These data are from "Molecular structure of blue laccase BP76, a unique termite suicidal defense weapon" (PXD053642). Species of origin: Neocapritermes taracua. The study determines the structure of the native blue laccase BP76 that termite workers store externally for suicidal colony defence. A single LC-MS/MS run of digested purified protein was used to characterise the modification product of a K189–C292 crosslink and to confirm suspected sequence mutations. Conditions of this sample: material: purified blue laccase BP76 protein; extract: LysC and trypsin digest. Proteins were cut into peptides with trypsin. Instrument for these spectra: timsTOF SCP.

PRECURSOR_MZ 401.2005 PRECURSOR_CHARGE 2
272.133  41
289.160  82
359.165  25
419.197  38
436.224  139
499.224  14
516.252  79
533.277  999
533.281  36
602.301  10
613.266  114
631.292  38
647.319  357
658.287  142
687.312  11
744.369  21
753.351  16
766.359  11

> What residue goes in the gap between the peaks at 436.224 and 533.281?
It works out to 97.057, which fits proline (P) (residue mass 97.053).

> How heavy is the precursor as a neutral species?
800.386 Da, from (m/z − 1.00728) × 2.

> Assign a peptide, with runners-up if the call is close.
GPNPFNR, probability 99%

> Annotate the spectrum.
{"272.133": "y2-NH3+", "289.160": "y2+", "359.165": "int NPF", "419.197": "y3-NH3+", "436.224": "y3+", "516.252": "y4-NH3+", "533.281": "y4+", "647.319": "y5+", "744.369": "y6+"}

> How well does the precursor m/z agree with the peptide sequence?
Calculated m/z: 401.2037; error: -8.1 ppm.

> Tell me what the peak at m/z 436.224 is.
The peak at m/z 436.224 comes from y3+, that is, the last 3 residues (FNR), charge 1+.

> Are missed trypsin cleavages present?
There are none.

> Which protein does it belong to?
Laccase BP76 (A0A0S3AND7), residues 444 to 450.